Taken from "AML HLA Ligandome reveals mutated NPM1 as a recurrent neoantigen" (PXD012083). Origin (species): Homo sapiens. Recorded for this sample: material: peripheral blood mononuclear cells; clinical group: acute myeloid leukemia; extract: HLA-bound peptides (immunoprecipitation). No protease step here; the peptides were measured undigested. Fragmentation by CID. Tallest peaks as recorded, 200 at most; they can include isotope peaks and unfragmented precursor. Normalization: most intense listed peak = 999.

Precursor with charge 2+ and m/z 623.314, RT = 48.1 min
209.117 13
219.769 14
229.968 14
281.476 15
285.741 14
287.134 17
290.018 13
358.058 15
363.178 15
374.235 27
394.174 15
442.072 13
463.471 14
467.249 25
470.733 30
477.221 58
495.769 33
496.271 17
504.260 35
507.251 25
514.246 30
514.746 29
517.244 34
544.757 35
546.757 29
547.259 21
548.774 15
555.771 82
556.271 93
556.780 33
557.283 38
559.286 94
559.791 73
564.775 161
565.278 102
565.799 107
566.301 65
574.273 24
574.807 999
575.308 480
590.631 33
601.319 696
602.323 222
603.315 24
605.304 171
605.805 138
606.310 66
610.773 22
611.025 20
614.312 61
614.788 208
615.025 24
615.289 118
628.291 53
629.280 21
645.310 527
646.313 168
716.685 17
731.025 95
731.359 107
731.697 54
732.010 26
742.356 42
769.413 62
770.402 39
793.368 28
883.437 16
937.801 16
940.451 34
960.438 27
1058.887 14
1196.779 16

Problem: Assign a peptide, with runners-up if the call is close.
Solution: GAPHNPAPPTSTV (0.99)

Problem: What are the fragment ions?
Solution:
601.32: y6
645.31: b7
602.32: y6 isotope
646.31: b7 isotope
564.78: b12^2+
565.28: b12^2+ isotope
559.29: y11^2+
556.27: b6-H2O
555.77: b12-H2O^2+
559.79: y11^2+ isotope
769.41: y8
614.31: prec-H2O^2+
477.22: b5
628.29: b7-NH3
742.36: b8
504.26: y5
940.45: b10
470.73: b10^2+
514.25: b11^2+
514.75: b11^2+ isotope
574.27: b6
883.44: y9
363.18: b4

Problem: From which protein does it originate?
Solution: Interferon-induced transmembrane protein 3 (IFITM3, Q01628), residues 33 to 45.